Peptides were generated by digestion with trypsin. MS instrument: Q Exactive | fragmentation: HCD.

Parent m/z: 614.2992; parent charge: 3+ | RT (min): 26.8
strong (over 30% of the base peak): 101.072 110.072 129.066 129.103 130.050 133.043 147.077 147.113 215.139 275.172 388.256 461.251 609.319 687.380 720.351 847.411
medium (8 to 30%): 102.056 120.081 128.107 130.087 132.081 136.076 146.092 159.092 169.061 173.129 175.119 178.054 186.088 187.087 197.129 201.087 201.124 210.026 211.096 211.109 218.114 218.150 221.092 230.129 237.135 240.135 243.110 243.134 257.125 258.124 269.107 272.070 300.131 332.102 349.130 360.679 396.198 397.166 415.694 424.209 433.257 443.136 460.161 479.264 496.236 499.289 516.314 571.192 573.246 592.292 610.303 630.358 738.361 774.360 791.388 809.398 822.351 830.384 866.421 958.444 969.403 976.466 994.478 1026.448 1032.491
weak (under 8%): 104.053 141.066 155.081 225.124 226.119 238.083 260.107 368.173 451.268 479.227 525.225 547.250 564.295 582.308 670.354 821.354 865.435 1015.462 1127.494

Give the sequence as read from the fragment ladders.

The uncharged mass of the precursor at m/z 614.2992 (3+) is 1839.876 Da.

From the C-terminus, the y series, with water plus one proton (19.018) as its origin:
y1 147.113: +128.095 = K
y2 218.150: +71.037 = A
y3 275.172: +57.022 = G
y4 388.256: +113.084 = L/I
y5 516.314: +128.058 = Q
y6 630.358: +114.044 = N
y7 687.380: +57.022 = G
y8 847.411: +160.031 = C(+57.02)
y10 1032.491: +185.080 = tentatively A + N, or G + Q, order unknown
Beyond the last y ion, up to the whole peptide (MH+): 808.39 = a stretch of undetermined residues

Here is the b series, read from the N-terminus and starting from a proton (1.007):
b2 243.134: +242.127 = tentatively E + L/I, or K + N, order unknown
b4 479.264: +236.130 = tentatively H + V, order unknown
b5 610.303: +131.039 = M
b6 738.361: +128.058 = Q
b7 809.398: +71.037 = A
b8 866.421: +57.023 = G
b9 994.478: +128.057 = Q

Reading, N- to C-terminus: <242.127><236.130>MQAGQC[Carbamidomethyl]GNQLGAK (unresolved stretches are given as masses). L stands for leucine or isoleucine, which have the same mass.

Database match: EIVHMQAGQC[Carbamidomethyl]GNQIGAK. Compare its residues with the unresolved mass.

242.127 Da is EI, whose residues add up to 242.127.
236.130 Da is VH, whose residues add up to 236.127.
Peptide mass: 1839.872 Da (calculated).

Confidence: 99%
Labelled peaks:
Q immonium 101.072
a1 102.056
M immonium 104.053
H immonium 110.072
int. AG 129.066
y1-H2O 129.103
y1-NH3 130.087
C(cam) immonium 133.043
y1 147.113
int. GQ 186.088
y2-NH3 201.124
a2 215.139
y2 218.150
b2-H2O 225.124
int. VH 237.135
b4^2 240.135
int. NQ 243.110
b2 243.134
int. QAG 257.125
int. MQ 260.107
int. HM 269.107
y3 275.172
int. GNQ 300.131
int. C[Carbamidomethyl]GN 332.102
b6-H2O^2 360.679
int. VHM 368.173
y4 388.256
b7-H2O^2 396.198
int. HMQ 397.166
y8-NH3^2 415.694
y8^2 424.209
a4 451.268
int. QC[Carbamidomethyl]GN 460.161
b4-H2O 461.251
b4 479.264
int. VHMQ 496.236
y5-NH3 499.289
y5 516.314
a5 582.308
b5-H2O 592.292
b5 610.303
y6 630.358
y7-NH3 670.354
y7 687.380
b6-H2O 720.351
b6 738.361
b7-H2O 791.388
b7 809.398
y8-NH3 830.384
y8 847.411
b8 866.421
y9-NH3 958.444
b9-H2O 976.466
b9 994.478
y10-NH3 1015.462
y10 1032.491